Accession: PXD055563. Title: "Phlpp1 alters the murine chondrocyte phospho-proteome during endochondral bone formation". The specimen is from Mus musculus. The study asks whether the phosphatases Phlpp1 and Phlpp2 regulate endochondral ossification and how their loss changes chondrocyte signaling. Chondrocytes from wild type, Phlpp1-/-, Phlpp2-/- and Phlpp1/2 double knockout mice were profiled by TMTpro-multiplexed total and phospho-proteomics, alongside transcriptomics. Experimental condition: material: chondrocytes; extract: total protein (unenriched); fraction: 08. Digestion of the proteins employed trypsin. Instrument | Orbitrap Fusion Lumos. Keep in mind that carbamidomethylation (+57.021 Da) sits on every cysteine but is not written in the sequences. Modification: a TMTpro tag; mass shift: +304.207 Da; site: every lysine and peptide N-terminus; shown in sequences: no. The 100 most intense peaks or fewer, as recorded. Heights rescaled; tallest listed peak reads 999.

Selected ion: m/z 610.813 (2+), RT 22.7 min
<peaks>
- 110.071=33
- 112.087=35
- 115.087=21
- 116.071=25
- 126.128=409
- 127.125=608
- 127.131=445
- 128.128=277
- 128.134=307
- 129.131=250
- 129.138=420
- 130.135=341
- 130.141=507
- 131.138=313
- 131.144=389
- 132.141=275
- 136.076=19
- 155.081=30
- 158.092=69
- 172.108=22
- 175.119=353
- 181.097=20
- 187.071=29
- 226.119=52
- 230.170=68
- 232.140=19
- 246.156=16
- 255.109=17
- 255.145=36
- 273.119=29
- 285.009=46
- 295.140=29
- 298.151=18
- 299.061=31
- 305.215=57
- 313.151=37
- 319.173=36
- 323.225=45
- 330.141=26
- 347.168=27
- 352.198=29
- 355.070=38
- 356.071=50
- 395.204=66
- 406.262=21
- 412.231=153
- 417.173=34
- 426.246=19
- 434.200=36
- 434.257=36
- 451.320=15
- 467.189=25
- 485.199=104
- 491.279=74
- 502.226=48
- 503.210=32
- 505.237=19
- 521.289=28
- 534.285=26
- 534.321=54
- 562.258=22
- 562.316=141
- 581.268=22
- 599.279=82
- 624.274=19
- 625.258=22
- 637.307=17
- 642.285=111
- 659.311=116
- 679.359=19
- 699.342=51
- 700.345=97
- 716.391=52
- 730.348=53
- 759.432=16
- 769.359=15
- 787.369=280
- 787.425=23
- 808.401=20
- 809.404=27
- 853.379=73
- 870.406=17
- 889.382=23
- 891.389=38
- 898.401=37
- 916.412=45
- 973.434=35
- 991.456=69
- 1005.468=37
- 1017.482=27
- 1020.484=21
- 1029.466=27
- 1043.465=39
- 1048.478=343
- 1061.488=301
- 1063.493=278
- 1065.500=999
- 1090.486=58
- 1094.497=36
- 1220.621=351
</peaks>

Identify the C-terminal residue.
Arginine, i.e. R.

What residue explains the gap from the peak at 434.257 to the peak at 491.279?
Here the gap is 57.022, a match for glycine (G) with its residue mass of 57.021.

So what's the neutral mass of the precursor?
The value is 1219.611 Da, the product of (m/z − 1.00728) and 2.

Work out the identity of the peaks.
112.087 [imm R-NH3] | 126.128 [reporter ion] | 127.125 [reporter ion] | 127.131 [reporter ion] | 128.128 [reporter ion] | 128.134 [reporter ion] | 129.131 [reporter ion] | 129.138 [reporter ion] | 130.135 [reporter ion] | 130.141 [reporter ion] | 131.138 [reporter ion] | 131.144 [reporter ion] | 132.141 [reporter ion] | 158.092 [y1-NH3] | 175.119 [y1] | 226.119 [GAP internal] | 273.119 [y2-NH3] | 305.215 [tag ion] | 313.151 [PGAS internal] | 330.141 [y3-NH3] | 347.168 [y3] | 406.262 [a1] | 417.173 [y4-NH3] | 434.200 [y4] | 434.257 [b1] | 485.199 [PGASGD internal] | 491.279 [b2] | 505.237 [y5] | 534.321 [a3] | 562.258 [y6] | 562.316 [b3] | 642.285 [y7-NH3] | 659.311 [y7] | 716.391 [b5] | 730.348 [y8] | 759.432 [a6] | 769.359 [y9-H2O] | 787.369 [y9] | 787.425 [b6] | 1220.621 [parent]

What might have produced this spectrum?
1. Q[+0.9840]GAPGASGDR (prob. 99%)

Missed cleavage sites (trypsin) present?
No site was missed.

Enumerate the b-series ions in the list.
b1, b2, b3, b5 and b6.